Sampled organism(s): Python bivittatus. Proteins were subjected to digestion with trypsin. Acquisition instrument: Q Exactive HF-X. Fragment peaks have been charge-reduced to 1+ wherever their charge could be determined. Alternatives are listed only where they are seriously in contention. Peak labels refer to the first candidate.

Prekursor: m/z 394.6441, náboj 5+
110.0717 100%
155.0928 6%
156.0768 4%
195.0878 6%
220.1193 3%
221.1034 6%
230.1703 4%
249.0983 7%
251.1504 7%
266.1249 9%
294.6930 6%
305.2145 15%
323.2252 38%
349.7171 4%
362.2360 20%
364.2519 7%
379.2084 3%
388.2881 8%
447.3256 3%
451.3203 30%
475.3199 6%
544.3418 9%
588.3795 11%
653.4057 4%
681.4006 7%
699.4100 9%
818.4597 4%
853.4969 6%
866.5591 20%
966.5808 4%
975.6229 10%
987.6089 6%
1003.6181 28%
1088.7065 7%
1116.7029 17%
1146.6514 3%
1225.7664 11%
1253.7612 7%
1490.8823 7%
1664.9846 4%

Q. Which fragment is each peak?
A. 110.0717 -> imm(H), 266.1249 -> int(QH), 294.6930 -> y2²⁺, 305.2145 -> tag ion, 379.2084 -> int(LQH), 451.3203 -> y1, 588.3795 -> y2, 853.4969 -> y4, 966.5808 -> y5, 975.6229 -> a3, 1003.6181 -> b3, 1088.7065 -> a4, 1116.7029 -> b4

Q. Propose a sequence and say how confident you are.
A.
1) [+304.2071]-EHK[+304.2071]LQHHK[+304.2071], probability 0.90

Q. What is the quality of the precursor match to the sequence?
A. The calculated m/z equals 394.6441; accordingly, the error equals +0.1 ppm.

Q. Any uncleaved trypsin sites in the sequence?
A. 1 left uncut: after K3.

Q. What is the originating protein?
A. LOW QUALITY PROTEIN: pogo transposable element with ZNF domain (POGZ, A0A9F5MZA7), residues 619 to 626.